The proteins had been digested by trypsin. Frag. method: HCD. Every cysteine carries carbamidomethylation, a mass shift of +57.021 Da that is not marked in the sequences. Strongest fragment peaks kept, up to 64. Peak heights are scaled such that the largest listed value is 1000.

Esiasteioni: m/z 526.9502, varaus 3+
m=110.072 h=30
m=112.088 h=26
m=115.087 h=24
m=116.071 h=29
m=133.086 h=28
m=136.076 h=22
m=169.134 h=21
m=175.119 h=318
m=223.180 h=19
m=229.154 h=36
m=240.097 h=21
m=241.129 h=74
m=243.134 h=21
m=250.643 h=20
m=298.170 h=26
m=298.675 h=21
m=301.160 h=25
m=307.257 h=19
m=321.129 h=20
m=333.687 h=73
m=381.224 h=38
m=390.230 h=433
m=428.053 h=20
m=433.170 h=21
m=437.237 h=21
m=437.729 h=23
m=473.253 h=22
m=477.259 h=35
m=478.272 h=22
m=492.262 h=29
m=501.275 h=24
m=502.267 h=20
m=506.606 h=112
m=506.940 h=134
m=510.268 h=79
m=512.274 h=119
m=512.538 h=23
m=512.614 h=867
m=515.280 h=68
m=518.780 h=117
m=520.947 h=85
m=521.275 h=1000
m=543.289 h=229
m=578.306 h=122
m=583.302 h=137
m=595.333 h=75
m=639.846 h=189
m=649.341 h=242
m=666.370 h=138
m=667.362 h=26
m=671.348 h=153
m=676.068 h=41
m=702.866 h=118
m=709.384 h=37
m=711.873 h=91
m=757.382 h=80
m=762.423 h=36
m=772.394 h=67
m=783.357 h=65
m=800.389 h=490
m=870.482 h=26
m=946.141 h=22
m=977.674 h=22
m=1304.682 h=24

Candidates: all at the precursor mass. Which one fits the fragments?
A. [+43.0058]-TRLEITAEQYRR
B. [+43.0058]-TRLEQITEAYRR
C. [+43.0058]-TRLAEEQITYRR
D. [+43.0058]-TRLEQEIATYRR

Choice D, [+43.0058]-TRLEQEIATYRR. Matched b and y ions by option: 7 for A, 8 for B, 8 for C and 14 for D.

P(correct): 99%
Explained peaks: 112.088 [imm. R-NH3]; 136.076 [imm. Y]; 175.119 [y1]; 243.134 [internal LE]; 298.170 [y4^2]; 301.160 [b2]; 333.687 [y5^2]; 381.224 [y6-H2O^2]; 390.230 [y6^2]; 477.259 [y3-NH3]; 510.268 [y8-NH3^2]; 518.780 [y8^2]; 520.947 [prec-H2O^3]; 521.275 [prec-NH3^3]; 543.289 [b4]; 578.306 [y4-NH3]; 583.302 [y9^2]; 595.333 [y4]; 639.846 [y10^2]; 649.341 [y5-NH3]; 666.370 [y5]; 671.348 [b5]; 702.866 [b11^2]; 709.384 [y11-NH3^2]; 762.423 [y6-NH3]; 772.394 [a6]; 783.357 [b6-NH3]; 800.389 [b6]